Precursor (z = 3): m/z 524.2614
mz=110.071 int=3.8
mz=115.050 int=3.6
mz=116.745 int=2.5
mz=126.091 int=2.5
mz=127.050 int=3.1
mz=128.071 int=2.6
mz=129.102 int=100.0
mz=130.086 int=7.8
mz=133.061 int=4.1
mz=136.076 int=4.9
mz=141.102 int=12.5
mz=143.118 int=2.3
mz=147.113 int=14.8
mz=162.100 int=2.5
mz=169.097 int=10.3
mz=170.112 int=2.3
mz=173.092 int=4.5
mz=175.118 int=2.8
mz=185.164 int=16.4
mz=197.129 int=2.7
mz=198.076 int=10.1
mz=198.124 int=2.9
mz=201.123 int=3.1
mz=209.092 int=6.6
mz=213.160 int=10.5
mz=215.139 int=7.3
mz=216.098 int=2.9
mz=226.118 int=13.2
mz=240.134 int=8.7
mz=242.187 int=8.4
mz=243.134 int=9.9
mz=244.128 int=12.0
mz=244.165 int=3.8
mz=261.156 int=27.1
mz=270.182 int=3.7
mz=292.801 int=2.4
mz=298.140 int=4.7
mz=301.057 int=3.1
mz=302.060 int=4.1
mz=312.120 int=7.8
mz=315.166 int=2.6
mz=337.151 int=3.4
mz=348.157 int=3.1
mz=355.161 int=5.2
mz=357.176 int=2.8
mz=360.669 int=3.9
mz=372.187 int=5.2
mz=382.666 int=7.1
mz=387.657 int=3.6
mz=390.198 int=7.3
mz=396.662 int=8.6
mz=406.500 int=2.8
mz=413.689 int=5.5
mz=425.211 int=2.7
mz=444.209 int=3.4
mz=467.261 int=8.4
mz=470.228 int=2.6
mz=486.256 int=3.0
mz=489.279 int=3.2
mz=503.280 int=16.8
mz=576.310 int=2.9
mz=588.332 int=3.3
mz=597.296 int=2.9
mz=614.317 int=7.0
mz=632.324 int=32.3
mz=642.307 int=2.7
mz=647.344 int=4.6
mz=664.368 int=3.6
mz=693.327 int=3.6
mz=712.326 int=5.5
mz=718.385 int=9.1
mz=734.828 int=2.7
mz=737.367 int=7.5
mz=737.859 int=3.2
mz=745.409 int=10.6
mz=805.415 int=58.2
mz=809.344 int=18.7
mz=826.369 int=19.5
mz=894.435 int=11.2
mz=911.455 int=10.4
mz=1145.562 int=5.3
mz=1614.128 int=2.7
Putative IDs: {"PAEKDNGNIELENK": 0.99}
Modifications: none | Theoretical neutral mass: 1569.7635 Da | Mass error: -0.7 ppm | Intensity explained: 50% | Bonds covered: 10 of 13 | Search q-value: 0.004 | Protein's organism: Homo sapiens
Assignments:
- y1, 147.113
- y2, 261.156
- y3, 390.198
- y4, 503.280
- y5, 632.324
- y6, 745.409
- y13 2+, 737.367
- b2, 169.097
- b3, 298.140
- b7, 712.326
- b8, 826.369
- b8 2+, 413.689
- b9 2+, 470.228
- y1-H2O, 129.102
- y1-NH3, 130.086
- y2-NH3, 244.128
- y3-H2O, 372.187
- y4-NH3, 486.256
- y5-H2O, 614.317
- y12-NH3 2+, 693.327
- b7-NH3 2+, 348.157
- b8-NH3, 809.344
- a2, 141.102
- int NIE, 357.176
- int AEKD, 444.209

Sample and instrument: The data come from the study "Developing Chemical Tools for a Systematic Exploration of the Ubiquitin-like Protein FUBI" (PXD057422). The sample was prepared from Homo sapiens. Sample conditions: strain: HEK293T; material: cell lysate pulldown; extract: neutravidin affinity pulldown. Protease used: trypsin. What were the spectra measured on? Orbitrap Exploris 480. Processing: isotope clusters collapsed and converted to charge 1; other peaks left as measured.